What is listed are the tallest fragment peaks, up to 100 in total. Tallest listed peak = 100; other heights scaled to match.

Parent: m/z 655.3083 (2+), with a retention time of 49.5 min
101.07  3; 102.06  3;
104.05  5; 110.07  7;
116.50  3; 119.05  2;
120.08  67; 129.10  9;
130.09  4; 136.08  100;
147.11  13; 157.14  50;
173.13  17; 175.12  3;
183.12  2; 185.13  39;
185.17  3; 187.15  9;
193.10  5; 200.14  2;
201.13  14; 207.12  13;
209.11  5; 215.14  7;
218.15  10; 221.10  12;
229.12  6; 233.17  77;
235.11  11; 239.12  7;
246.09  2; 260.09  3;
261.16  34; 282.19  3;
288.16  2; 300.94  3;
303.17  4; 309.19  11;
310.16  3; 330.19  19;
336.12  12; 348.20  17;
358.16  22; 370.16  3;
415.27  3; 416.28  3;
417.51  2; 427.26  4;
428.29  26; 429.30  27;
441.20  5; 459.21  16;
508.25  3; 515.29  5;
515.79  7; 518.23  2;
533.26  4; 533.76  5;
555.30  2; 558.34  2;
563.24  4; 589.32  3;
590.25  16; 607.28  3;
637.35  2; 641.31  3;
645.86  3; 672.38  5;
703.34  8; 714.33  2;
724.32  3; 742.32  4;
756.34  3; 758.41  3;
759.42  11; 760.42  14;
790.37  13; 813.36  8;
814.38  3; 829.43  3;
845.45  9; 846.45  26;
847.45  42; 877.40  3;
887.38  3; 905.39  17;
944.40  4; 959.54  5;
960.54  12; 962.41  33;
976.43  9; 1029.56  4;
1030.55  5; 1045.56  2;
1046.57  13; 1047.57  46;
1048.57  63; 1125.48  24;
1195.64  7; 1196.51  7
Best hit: LAYGDSLMTHAM [very high, 99%]
Error: +13.6 ppm | Measured neutral mass: 1308.602 Da | Cleavage: one end was not made by the enzyme
Assigned peaks: imm(M) (104.05), imm(H) (110.07), imm(Y) (136.08), a2 (157.14), b2 (185.13), y2 (221.10), int(GDS) (260.09), int(THA) (310.16), b3-H2O (330.19), int(YGD) (336.12), b3 (348.20), y3 (358.16), int(MTH) (370.16), y4-H2O (441.20), y4 (459.21), y10^2+ (563.24), y5 (590.25), b6 (607.28), y6 (703.34), y7 (790.37), y8-H2O (887.38), y8 (905.39), y9-H2O (944.40), y9 (962.41), y10 (1125.48), y11 (1196.51)

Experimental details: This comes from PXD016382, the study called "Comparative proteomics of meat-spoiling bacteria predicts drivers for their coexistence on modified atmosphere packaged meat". Enzyme used for proteolysis: trypsin. The fragmentation method was HCD, and the measurements were made on Q Exactive HF-X.